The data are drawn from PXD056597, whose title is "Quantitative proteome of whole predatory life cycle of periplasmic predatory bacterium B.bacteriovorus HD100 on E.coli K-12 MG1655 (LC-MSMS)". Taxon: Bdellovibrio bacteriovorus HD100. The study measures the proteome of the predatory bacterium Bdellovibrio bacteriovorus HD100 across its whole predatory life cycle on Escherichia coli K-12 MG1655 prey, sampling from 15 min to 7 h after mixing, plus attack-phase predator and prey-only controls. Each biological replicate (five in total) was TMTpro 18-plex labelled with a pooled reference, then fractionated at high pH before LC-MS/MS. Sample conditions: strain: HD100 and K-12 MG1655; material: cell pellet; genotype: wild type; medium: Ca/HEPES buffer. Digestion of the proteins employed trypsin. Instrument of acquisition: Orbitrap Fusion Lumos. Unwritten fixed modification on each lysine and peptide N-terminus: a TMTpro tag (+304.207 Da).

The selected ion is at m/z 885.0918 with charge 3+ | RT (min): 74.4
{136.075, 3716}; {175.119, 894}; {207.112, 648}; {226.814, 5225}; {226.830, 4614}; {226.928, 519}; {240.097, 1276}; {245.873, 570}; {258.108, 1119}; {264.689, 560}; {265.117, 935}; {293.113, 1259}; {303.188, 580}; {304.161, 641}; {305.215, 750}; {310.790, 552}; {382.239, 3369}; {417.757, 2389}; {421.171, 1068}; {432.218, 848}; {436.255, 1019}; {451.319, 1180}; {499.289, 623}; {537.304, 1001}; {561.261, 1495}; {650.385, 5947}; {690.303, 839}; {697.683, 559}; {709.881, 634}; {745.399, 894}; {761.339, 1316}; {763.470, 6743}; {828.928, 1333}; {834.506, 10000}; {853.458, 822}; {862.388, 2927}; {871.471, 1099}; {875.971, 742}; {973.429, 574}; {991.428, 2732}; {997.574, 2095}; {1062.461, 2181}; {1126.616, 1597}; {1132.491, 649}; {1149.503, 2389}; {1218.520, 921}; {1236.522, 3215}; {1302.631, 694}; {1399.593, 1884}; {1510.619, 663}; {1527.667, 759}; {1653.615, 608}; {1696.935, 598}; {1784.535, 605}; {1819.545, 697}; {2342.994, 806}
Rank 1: MTLIAYEQYSSAETAEEQER
Estimated probability: 99%
Calculated mass: 2652.2550 Da
Matched intensity: 67%
Backbone bonds with an ion: 19 of 19
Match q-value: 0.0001
From protein: DNA recombination protein rmuC (Bd0545, Q6MQC9)
Precursor neutral mass: 2652.254 Da
Marked peaks:
| m/z | ion |
|---|---|
| 136.08 | imm. Y |
| 175.12 | y1 |
| 240.10 | int EQ-H2O |
| 258.11 | int EQ |
| 265.12 | int YE-CO |
| 293.11 | int YE |
| 304.16 | y2 |
| 305.22 | tag ion |
| 421.17 | int YEQ |
| 432.22 | y3 |
| 436.26 | b1 |
| 537.30 | b2 |
| 561.26 | y4 |
| 650.39 | b3 |
| 690.30 | y5 |
| 761.34 | y6 |
| 763.47 | b4 |
| 834.51 | b5 |
| 862.39 | y7 |
| 973.43 | y8-H2O |
| 991.43 | y8 |
| 997.57 | b6 |
| 1062.46 | y9 |
| 1126.62 | b7 |
| 1149.50 | y10 |
| 1218.52 | y11-H2O |
| 1236.52 | y11 |
| 1399.59 | y12 |
| 1510.62 | y13-NH3 |
| 1527.67 | y13 |